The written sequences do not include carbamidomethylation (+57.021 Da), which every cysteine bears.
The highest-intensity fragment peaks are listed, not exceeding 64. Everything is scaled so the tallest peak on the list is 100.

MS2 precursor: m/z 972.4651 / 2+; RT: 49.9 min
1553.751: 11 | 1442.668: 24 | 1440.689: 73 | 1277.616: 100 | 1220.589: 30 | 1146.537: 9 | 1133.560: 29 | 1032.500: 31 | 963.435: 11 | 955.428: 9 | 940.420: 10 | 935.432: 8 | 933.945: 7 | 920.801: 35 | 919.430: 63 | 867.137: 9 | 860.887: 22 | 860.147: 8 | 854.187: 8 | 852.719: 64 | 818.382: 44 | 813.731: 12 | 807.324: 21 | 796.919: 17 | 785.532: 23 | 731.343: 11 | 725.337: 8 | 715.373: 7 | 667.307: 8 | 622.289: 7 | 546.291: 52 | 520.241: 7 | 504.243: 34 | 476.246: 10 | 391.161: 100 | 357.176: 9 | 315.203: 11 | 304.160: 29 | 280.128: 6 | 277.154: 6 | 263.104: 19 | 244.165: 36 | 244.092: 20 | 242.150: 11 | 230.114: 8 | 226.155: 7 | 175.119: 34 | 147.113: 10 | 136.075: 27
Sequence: FDQLYGSTITSCQQAPK (prob. 99%)
PTMs: only the fixed ones; Chemical formula: C84H130N22O29S; Monoisotopic mass: 1942.9095 Da; Precursor mass error: +3.2 ppm; Share of listed intensity explained: 60%; Bond coverage: 13 of 16; Species: Homo sapiens
Peak annotations:
y1 147.11
y2 244.17
y3 315.20
y6 731.34
y7 818.38
y8 919.43
y9 1032.50
y10 1133.56
y11 1220.59
y12 1277.62
y13 1440.69
y14 1553.75
b2 263.10
b3 391.16
b4 504.24
b5 667.31
y2-H2O 226.16
internal QL 242.15
internal DQ 244.09
internal LY 277.15
internal DQL 357.18
internal DQLY 520.24
Y immonium 136.08

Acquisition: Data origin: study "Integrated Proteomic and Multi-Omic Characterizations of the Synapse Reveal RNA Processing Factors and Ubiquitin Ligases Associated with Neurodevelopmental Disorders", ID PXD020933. Organisms in this study: Homo sapiens and Mus musculus. Experimental condition: strain: hiPSC-derived induced neurons; material: induced neurons; time: 3 weeks; extract: postsynaptic density fraction. Protein cleavage by trypsin. Acquisition details: instrument Q Exactive, fragmentation HCD.